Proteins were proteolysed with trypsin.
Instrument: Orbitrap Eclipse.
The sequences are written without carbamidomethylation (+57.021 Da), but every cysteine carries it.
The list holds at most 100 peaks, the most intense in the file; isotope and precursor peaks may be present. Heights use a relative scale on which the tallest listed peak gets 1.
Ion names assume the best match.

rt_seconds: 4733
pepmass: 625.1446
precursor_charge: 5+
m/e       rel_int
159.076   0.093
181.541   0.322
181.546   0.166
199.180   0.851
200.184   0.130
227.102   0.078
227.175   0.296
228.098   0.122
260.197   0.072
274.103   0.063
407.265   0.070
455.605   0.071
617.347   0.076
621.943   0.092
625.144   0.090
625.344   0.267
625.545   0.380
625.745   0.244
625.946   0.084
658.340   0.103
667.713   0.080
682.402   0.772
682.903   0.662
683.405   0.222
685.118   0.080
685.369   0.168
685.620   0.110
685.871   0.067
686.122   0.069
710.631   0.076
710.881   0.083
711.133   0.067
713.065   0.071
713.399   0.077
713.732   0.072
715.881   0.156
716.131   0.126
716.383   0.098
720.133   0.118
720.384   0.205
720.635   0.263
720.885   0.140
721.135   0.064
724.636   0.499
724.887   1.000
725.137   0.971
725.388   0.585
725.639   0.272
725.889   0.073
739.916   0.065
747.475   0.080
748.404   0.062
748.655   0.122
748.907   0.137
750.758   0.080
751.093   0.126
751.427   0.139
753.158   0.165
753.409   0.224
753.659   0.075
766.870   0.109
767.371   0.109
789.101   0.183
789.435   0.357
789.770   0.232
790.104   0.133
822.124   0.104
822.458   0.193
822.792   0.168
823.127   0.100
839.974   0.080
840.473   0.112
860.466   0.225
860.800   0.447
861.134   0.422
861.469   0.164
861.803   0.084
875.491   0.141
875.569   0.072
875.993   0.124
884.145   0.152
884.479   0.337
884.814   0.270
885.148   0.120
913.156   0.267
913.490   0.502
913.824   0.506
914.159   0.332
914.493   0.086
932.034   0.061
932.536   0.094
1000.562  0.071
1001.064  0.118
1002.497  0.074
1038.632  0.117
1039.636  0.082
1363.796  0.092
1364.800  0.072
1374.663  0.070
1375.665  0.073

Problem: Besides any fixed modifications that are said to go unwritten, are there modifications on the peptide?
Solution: No reportable modification.

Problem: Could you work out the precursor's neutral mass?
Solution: Multiplying (m/z − 1.00728) by 5 gives a neutral mass of 3120.687 Da.

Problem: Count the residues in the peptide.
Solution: Residue count: 28.

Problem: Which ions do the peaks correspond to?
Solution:
  260.197 y2 +LK
  407.265 y3 +F
  747.475 y6 +NLL
  875.569 y7 +K
  1038.632 y8 +Y
  1363.796 y11 +PEV
  682.402 y11²⁺
  739.916 y12²⁺ +D
  839.974 y14²⁺ +SL
  875.491 y15²⁺ +A
  932.034 y16²⁺ +L
  1000.562 y17²⁺ +H
  713.065 y18³⁺ +H
  750.758 y19³⁺ +I
  789.101 y20³⁺ +D
  822.124 y21³⁺ +V
  860.466 y22³⁺ +D
  884.145 y23³⁺ +A
  913.156 y24³⁺ +S
  227.175 b2 +LL
  658.340 b7
  199.180 a2
  625.144 precursor⁵⁺
  274.103 internal SAD
  200.184 a2 iso1
  625.344 precursor⁵⁺ iso1
  625.545 precursor⁵⁺ iso2
  625.745 precursor⁵⁺ iso3
  682.903 y11²⁺ iso1
  683.405 y11²⁺ iso2
  713.399 y18³⁺ iso1
  713.732 y18³⁺ iso2
  751.093 y19³⁺ iso1
  751.427 y19³⁺ iso2
  789.435 y20³⁺ iso1
  789.770 y20³⁺ iso2
  790.104 y20³⁺ iso3
  822.458 y21³⁺ iso1
  822.792 y21³⁺ iso2
  823.127 y21³⁺ iso3
  840.473 y14²⁺ iso1
  860.800 y22³⁺ iso1
  861.134 y22³⁺ iso2
  861.469 y22³⁺ iso3
  875.993 y15²⁺ iso1
  884.479 y23³⁺ iso1
  884.814 y23³⁺ iso2
  885.148 y23³⁺ iso3
  913.490 y24³⁺ iso1
  913.824 y24³⁺ iso2
  914.159 y24³⁺ iso3
  932.536 y16²⁺ iso1
  1001.064 y17²⁺ iso1
  1039.636 y8 iso1
  1364.800 y11 iso1

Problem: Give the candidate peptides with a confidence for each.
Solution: LLGTSADVDIHHLASLDPEVYKNLLFLK
Confidence in the match: near certain, 99%
Runners-up: nothing close

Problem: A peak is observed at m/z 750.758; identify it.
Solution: You are looking at y19³⁺ at m/z 750.758, which corresponds to the last 19 residues (IHHLASLDPEVYKNLLFLK), charge 3+.

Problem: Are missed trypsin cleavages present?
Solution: Number missed: 1, directly after K22.

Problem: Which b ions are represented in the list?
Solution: b2 and b7.

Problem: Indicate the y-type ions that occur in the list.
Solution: y2, y3, y6, y7, y8, y11, y12, y14, y15, y16, y17, y18, y19, y20, y21, y22, y23 and y24.